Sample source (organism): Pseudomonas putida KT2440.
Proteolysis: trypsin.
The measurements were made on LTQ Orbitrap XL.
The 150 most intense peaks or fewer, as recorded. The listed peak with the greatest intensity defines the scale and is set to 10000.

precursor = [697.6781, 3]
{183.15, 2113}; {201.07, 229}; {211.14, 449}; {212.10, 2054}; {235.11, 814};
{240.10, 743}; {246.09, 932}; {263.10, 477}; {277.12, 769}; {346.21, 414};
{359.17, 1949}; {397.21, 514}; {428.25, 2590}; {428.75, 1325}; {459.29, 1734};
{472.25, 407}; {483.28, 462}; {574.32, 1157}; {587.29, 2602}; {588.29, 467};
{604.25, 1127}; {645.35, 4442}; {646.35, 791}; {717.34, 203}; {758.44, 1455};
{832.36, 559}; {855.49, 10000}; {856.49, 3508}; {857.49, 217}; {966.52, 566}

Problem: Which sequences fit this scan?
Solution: MNPNFLDFEQPIADLQAK
Estimated probability: 0.99
Competing matches: none in contention

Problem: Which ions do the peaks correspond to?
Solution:
183.15: internal-PI-CO
211.14: internal-PI
212.10: internal-NP
235.11: internal-DF-CO
246.09: b2
263.10: internal-DF
277.12: internal-FE
346.21: y3
359.17: internal-PNF
397.21: internal-PIAD
428.25: y8++
428.75: y8++ isotope
459.29: y4
472.25: internal-PNFL
483.28: y9-H2O++
574.32: y5
604.25: b5
645.35: y6
646.35: y6 isotope
717.34: b6
758.44: y7
832.36: b7
855.49: y8
856.49: y8 isotope
857.49: y8 2nd isotope
966.52: y9-NH3

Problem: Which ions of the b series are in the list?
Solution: b2, b5, b6 and b7.

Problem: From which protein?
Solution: Acetyl-coenzyme A carboxylase carboxyl transferase subunit alpha (accA, Q88MG4), residues 1 to 18.

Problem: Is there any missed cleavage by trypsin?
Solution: Count: 0.